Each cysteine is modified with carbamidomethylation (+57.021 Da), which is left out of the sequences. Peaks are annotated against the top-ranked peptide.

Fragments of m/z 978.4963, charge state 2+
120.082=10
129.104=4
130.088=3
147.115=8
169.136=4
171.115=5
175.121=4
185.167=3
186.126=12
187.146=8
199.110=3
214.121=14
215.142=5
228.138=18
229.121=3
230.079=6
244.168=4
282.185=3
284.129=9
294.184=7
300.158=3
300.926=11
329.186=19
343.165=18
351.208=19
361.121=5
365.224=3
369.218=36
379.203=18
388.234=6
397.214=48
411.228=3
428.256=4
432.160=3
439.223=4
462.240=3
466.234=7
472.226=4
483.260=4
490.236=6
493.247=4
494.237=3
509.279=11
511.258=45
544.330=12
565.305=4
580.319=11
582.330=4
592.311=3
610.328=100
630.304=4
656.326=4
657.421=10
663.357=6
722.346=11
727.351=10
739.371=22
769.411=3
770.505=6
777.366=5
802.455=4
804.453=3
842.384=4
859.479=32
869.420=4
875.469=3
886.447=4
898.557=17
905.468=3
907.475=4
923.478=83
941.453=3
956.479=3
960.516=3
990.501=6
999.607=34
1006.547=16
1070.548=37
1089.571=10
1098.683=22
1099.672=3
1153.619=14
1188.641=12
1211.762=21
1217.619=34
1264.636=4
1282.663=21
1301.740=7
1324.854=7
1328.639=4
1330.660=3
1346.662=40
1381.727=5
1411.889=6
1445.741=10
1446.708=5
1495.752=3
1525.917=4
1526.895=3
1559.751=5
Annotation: imm(F) 120.082; y1-18 129.104; y1-17 130.088; y1 147.115; internal NV-28 186.126; internal TI-28 187.146; internal NV 214.121; internal TI 215.142; internal IN 228.138; internal VE 229.121; b3 284.129; y2 294.184; internal TIN 329.186; internal NVE 343.165; y3 365.224; a4 369.218; b4-18 379.203; b4 397.214; internal TINV 428.256; y9^2+ 462.240; internal PVM[+15.9949]AG 472.226; a5 483.260; internal NVEF 490.236; b5-18 493.247; b5-17 494.237; y5 509.279; b5 511.258; y6 580.319; a6 582.330; b6-18 592.311; b6 610.328; y7-64 663.357; b7-17 722.346; y7 727.351; b7 739.371; y9-64 859.479; b8-17 869.420; b8 886.447; y9-18 905.468; y9 923.478; y10-64 1006.547; y10 1070.548; y11 1217.619; y12-64 1282.663; y12-18 1328.639; y12 1346.662; y13-64 1381.727; y13 1445.741
Sequence: [-17.0265]-QATINVEFFPVM[+15.9949]AGSAFK 99%
Molecular formula: C91H134N20O26S; Monoisotopic mass: 1954.9499 Da; Precursor error: +14.4 ppm; Share of listed intensity explained: 69%; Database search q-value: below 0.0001
Probably co-isolated: VAEQDLIVVDALNFDAPK [z=2] - b2 171.115; y2 244.168; b3 300.158; y8 875.469; y9 990.501; y10 1089.571; b11 1153.619; y11 1188.641

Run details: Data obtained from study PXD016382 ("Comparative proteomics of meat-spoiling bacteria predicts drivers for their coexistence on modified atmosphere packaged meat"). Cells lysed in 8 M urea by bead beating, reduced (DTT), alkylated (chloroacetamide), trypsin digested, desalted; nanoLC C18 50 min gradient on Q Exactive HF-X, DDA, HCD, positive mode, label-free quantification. Conditions of this sample: material: bacterial cells; medium: meat simulation medium; time: exponential growth phase. Protein cleavage by trypsin. Note that the data were acquired on Q Exactive HF-X with HCD fragmentation.